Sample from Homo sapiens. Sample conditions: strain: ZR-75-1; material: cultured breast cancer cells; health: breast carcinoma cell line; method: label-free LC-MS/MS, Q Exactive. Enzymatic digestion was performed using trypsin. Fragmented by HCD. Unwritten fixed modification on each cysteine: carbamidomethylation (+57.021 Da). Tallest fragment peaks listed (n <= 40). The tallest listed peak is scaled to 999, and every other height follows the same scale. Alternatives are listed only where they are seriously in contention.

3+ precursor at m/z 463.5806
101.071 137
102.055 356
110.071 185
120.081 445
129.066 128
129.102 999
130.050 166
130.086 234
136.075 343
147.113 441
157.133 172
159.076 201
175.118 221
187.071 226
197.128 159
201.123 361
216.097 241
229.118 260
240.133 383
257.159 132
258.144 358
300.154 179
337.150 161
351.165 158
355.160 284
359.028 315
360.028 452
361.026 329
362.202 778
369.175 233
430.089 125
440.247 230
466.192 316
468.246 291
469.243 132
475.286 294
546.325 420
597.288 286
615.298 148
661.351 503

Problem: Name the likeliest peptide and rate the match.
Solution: EKDIEIDALSQK [99%]

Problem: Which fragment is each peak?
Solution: 129.102 [y1-H2O] | 362.202 [y3] | 661.351 [y6] | 147.113 [y1] | 546.325 [y5] | 240.133 [b2-H2O] | 201.123 [int. LS] | 258.144 [b2] | 102.055 [a1] | 475.286 [y4] | 468.246 [b4-H2O] | 597.288 [b5-H2O] | 355.160 [b3-H2O] | 229.118 [int. DI] | 216.097 [int. SQ] | 130.086 [y1-NH3] | 187.071 [int. DA] | 159.076 [int. DA-CO] | 300.154 [int. IDA] | 615.298 [b5] | 101.071 [immonium Q] | 257.159 [y2-H2O]

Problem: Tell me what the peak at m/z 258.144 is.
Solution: The annotation at m/z 258.144 is b2, which stands for the first 2 residues (EK), charge 1+.

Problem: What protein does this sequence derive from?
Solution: Thyroid receptor-interacting protein 11 (TRIP11, Q15643), residues 1168 to 1179.